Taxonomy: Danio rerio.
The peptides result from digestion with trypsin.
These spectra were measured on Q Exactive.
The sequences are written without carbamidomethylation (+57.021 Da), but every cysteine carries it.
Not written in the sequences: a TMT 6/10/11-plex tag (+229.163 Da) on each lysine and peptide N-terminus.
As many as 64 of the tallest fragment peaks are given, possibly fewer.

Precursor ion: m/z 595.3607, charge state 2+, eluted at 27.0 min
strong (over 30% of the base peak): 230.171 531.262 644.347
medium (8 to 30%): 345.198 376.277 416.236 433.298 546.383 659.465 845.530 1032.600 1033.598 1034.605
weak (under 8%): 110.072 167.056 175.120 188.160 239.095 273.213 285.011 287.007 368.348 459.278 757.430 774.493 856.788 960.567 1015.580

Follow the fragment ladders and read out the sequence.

With a charge of 2+, the precursor at m/z 595.3607 amounts to 1188.707 Da as a neutral molecule.

y ladder (C-terminus first), start = water + proton (19.018):
y1 376.277: +357.259 = K(+229.16)
y2 433.298: +57.021 = G
y3 546.383: +113.085 = L/I
y4 659.465: +113.082 = L/I
y5 774.493: +115.028 = D
y6 845.530: +71.037 = A
Delta (MH+ - last y): 344.18 = D with the terminal +229.16

b series, N-terminal end first, starting from the mass of a proton (1.007):
b1 345.198: +344.191 = D with the terminal +229.16
b2 416.236: +71.038 = A
b3 531.262: +115.026 = D
b4 644.347: +113.085 = L/I
b5 757.430: +113.083 = L/I
What remains between the final b ion and the whole peptide (MH+, less water)? 414.27 = a gap that could be G + K(+229.16)

Peptide match DADILGK; calc. mass 1188.712 Da. Caveat: nothing in these steps tells L from I.

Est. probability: 0.99
Peak assignments: 230.171 tag ion, 345.198 b1, 376.277 y1, 416.236 b2, 433.298 y2, 531.262 b3, 546.383 y3, 644.347 b4, 659.465 y4, 757.430 b5, 774.493 y5, 845.530 y6